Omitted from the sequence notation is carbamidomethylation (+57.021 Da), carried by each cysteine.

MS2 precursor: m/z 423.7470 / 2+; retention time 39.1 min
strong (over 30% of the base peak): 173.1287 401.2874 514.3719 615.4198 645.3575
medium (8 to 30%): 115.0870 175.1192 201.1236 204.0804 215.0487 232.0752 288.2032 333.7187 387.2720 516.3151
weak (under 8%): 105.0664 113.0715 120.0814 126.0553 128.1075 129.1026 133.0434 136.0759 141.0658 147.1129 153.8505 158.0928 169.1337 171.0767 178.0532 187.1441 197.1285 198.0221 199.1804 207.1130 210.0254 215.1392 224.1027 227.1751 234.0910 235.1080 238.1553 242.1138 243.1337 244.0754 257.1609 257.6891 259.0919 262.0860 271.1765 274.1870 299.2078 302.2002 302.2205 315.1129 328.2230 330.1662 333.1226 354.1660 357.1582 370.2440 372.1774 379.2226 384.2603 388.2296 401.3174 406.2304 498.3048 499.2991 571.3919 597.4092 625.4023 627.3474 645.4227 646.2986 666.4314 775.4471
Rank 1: ACTILLR
Est. probability: 0.99
Other candidates: n/a
PTMs: only the fixed ones | Molecular formula: C36H67N11O10S | Cleavages seen: 6 of 6 | Taxon: Homo sapiens | Neutral mass: 845.479 Da | Order not shown by the fragments: none
Labelled peaks: {"y1": 175.1192, "y2": 288.2032, "y3": 401.2874, "y4": 514.3719, "y4++": 257.6891, "y5": 615.4198, "y6": 775.4471, "y6++": 388.2296, "b2": 232.0752, "b3": 333.1226, "y1-NH3": 158.0928, "y2-NH3": 271.1765, "y3-NH3": 384.2603, "y5-H2O": 597.4092, "y5-H2O++": 299.2078, "y6-H2O++": 379.2226, "b3-H2O": 315.1129, "a2": 204.0804, "internal-TI-CO": 187.1441, "internal-TI-H2O": 197.1285, "internal-IL-CO": 199.1804, "internal-TI": 215.1392, "internal-IL": 227.1751, "internal-CT-CO": 234.0910, "internal-CT-H2O": 244.0754, "internal-CT": 262.0860, "internal-TIL": 328.2230, "Imm-C(cam)": 133.0434}

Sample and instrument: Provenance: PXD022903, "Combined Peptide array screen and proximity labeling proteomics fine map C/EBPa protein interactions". The material is from Homo sapiens. Experimental condition: strain: NB4; material: cells; genotype: BirA* ligase only (control); extract: neutravidin pulldown of biotinylated proteins; method: BioID, label-free DDA, Q Exactive HF-X. The peptides come from proteins digested with trypsin. These are HCD spectra.